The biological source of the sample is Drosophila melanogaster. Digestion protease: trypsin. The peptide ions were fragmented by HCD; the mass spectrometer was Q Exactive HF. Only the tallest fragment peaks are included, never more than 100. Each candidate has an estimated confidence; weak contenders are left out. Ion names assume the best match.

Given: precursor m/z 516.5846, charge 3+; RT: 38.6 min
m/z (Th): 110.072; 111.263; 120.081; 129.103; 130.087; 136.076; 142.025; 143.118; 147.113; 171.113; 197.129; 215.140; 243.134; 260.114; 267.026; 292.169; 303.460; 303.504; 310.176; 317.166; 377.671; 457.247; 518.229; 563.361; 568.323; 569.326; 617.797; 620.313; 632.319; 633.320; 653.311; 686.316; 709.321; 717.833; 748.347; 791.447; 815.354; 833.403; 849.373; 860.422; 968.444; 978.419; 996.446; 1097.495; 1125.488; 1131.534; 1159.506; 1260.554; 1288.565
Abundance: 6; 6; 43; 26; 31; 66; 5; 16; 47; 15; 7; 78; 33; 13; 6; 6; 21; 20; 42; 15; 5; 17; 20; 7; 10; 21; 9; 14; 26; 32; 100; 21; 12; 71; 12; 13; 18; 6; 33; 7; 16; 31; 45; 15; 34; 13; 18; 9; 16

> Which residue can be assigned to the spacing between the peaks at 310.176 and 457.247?
The gap is 147.071, which matches phenylalanine (F), residue mass 147.068.

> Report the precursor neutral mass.
Applying (m/z − 1.00728) × 3 yields 1546.732 Da.

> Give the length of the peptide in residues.
It has 12 residues.

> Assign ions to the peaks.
{"y1 +K": 147.113, "y2 +Y": 310.176, "y3 +F": 457.247, "y4 +Y": 620.313, "y9^2+": 617.797, "y10^2+ +A": 653.311, "y11^2+ +E": 717.833, "b2 +LE": 243.134, "y1-18": 129.103, "y1-17": 130.087, "y2-18": 292.169, "y11-17^2+": 709.321, "a2": 215.140, "imm(F)": 120.081, "imm(Y)": 136.076}

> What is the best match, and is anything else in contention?
LEAAREEEYFYK [0.99]

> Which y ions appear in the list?
y1, y2, y3, y4, y9, y10 and y11.